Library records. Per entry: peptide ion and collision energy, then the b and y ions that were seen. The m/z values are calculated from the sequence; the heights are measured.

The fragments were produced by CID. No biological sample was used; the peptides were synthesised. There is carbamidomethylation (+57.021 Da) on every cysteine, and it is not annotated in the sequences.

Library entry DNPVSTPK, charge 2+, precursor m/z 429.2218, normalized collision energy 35
230.077 42 b2
244.166 6 y2
314.687 62 y6++
327.130 2 b3
345.213 7 y3
371.708 2 y7++
432.245 1 y4
513.230 3 b5
531.314 5 y5
628.366 100 y6

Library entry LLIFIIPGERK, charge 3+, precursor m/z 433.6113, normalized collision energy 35
227.175 11 b2
293.669 2 y5++
340.259 2 b3
406.753 2 y7++
480.287 16 y8++
536.829 100 y9++
586.331 3 y5
593.371 4 y10++
600.412 1 b5

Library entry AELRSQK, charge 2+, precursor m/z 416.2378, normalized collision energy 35
147.113 11 y1
201.087 18 b2
275.171 2 y2
279.156 1 b5++
314.171 2 b3
316.198 100 y5++
343.185 2 b6++
362.203 5 y3
380.719 13 y6++
470.272 8 b4
518.305 9 y4
557.304 5 b5
631.389 31 y5
685.363 32 b6
760.431 1 y6

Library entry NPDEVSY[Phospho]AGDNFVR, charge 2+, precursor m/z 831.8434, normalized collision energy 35
274.187 3 y2
327.130 8 b3
389.696 56 y7++
421.256 5 y3
456.173 22 b4
511.211 2 y8++
535.299 18 y4
554.727 15 y9++
555.241 25 b5
604.261 8 y10++
642.273 8 b6
650.326 15 y5
668.782 5 y11++
707.347 45 y6
726.296 19 y12++
774.822 47 y13++
778.384 100 y7
885.303 13 b7
956.340 21 b8
1013.361 7 b9
1021.414 29 y8
1108.446 81 y9
1128.388 13 b10
1207.514 39 y10
1242.431 4 b11
1336.557 11 y11
1389.500 4 b12
1451.584 4 y12
1488.568 7 b13